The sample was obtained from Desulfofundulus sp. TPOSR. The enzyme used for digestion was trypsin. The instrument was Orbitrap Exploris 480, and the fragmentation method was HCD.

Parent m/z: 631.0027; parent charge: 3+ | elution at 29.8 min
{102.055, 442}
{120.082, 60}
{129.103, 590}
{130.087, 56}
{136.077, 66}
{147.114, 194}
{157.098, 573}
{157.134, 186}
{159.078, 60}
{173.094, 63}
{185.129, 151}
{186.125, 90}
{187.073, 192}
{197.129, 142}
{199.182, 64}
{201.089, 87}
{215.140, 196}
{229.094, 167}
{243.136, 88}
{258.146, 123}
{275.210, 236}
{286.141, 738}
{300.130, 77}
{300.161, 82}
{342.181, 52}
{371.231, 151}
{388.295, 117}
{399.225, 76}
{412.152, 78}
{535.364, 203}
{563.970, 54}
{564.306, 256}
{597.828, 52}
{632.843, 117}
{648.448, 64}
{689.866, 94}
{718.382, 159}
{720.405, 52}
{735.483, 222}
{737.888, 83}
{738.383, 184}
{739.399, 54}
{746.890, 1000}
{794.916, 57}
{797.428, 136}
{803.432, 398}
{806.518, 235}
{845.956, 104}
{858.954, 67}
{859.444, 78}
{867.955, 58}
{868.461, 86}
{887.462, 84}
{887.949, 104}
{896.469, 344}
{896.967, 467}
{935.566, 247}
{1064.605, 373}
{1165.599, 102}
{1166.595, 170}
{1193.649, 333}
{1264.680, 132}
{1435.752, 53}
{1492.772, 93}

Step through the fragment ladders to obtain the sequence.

The precursor m/z of 631.0027 at charge 3+ translates to a neutral mass of 1889.986 Da.

We read the y series from the C-terminus, starting from water plus a proton (19.018):
y1 147.114: +128.096 = K
y2 275.210: +128.096 = K
y3 388.295: +113.085 = L/I
y4 535.364: +147.069 = F
y5 648.448: +113.084 = L/I
y6 735.483: +87.035 = S
y7 806.518: +71.035 = A
y8 935.566: +129.048 = E
y9 1064.605: +129.039 = E
y10 1193.649: +129.044 = E
y11 1264.680: +71.031 = A
y13 1435.752: +171.072 = tentatively G + N, order unknown
y14 1492.772: +57.020 = G
Spacing between the final y ion and MH+: 398.22 = a gap of unknown composition

b ladder from the N-terminus, baseline proton = 1.007:
b? 157.098: +156.091 = tentatively R, or G + V, order unknown
b? 286.141: +129.043 = E
b? 399.225: +113.084 = L/I

Combined: [156.091 Da]ELG[171.072 Da]AEEEASLFLKK. These steps give only the mass of each gap. Any L could be I.

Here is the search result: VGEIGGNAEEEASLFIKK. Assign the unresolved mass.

156.091: VG, 156.090 by calculation
171.072: GN, 171.064 by calculation
Calculated mass 1889.973 Da; observed 1889.986 Da.

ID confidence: very strong
Marked peaks: [(102.06, "Imm-E"), (120.08, "Imm-F"), (129.10, "a2"), (130.09, "y1-17"), (147.11, "y1"), (157.10, "b2"), (159.08, "internal AS"), (173.09, "internal AE-28"), (187.07, "internal GE"), (201.09, "internal AE"), (215.14, "internal EI-28"), (229.09, "internal GGN"), (243.14, "internal EI"), (258.15, "a3"), (275.21, "y2"), (286.14, "b3"), (300.13, "internal GGNA"), (342.18, "internal IGGN"), (371.23, "a4"), (388.30, "y3"), (399.23, "b4"), (535.36, "y4"), (632.84, "y11^2"), (648.45, "y5"), (689.87, "y12^2"), (718.38, "y13^2"), (735.48, "y6"), (737.89, "y14-18^2"), (738.38, "y14-17^2"), (746.89, "y14^2"), (794.92, "y15-17^2"), (803.43, "y15^2"), (806.52, "y7"), (858.95, "y16-18^2"), (859.44, "y16-17^2"), (867.96, "y16^2"), (868.46, "y16^2 13C"), (887.46, "y17-18^2"), (887.95, "y17-17^2"), (896.47, "y17^2"), (896.97, "y17^2 13C"), (935.57, "y8"), (1064.61, "y9"), (1193.65, "y10"), (1264.68, "y11"), (1435.75, "y13"), (1492.77, "y14")]